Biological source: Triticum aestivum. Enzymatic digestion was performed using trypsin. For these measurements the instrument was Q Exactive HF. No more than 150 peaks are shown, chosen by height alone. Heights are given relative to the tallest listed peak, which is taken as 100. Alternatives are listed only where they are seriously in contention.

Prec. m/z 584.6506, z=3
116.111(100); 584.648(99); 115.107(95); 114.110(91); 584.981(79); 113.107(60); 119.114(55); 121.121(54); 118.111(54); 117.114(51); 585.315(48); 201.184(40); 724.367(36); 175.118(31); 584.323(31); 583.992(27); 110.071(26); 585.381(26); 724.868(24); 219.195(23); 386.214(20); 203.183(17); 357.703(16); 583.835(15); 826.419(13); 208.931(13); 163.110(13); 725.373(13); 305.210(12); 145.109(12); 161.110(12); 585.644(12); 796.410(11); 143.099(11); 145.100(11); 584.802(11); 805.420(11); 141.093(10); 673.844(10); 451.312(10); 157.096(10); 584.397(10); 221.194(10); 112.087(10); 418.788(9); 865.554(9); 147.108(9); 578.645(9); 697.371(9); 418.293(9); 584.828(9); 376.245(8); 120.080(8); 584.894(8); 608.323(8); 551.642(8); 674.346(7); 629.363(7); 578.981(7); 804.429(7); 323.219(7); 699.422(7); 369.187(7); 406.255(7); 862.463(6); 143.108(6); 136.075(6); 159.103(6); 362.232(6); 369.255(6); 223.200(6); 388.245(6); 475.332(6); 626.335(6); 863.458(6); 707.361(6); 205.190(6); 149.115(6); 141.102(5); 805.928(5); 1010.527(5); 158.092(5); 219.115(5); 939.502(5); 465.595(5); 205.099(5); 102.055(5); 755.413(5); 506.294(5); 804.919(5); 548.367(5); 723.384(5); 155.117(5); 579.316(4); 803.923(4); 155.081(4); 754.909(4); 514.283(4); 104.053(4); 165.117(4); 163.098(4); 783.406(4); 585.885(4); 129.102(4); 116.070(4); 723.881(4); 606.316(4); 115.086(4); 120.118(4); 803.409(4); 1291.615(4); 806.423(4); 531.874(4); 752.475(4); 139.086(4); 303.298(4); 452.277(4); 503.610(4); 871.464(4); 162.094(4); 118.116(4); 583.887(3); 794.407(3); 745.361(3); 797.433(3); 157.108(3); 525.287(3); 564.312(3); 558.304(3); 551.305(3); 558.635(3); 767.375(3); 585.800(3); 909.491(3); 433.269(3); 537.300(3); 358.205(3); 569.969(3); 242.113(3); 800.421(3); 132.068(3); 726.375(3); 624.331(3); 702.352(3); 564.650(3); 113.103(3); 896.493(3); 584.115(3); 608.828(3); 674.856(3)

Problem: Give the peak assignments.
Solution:
immonium E 102.055
immonium M 104.053
immonium R-NH3 112.087
reporter 113.103
reporter 113.107
reporter 114.110
reporter 115.107
reporter 116.111
reporter 117.114
reporter 118.111
reporter 118.116
reporter 119.114
reporter 120.118
reporter 121.121
y1-H2O 157.108
y1-NH3 158.092
y1 175.118
whole tag 305.210
y7^2 357.703
y7^2 13C 358.205
y4-NH3 369.187
y4 386.214
b1 406.255
y10^2 514.283
y5-NH3 525.287
b2 537.300
p-H2O^3 578.645
p-H2O^3 13C 578.981
p-H2O^3 13C2 579.316
p^3 584.648
b3-H2O 606.316
y12^2 608.323
y12^2 13C 608.828
b3 624.331
y6-NH3 626.335
y13^2 673.844
y13^2 13C 674.346
y7-NH3 697.371
b4-H2O 707.361
b11-H2O^2 723.384
b11-H2O^2 13C 723.881
b5 796.410
y8-NH3 826.419
b6 909.491
y9-NH3 939.502
y10-NH3 1010.527

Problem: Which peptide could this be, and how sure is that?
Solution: [+304.2054]-TMSTALEATRPGGR - very high, 99%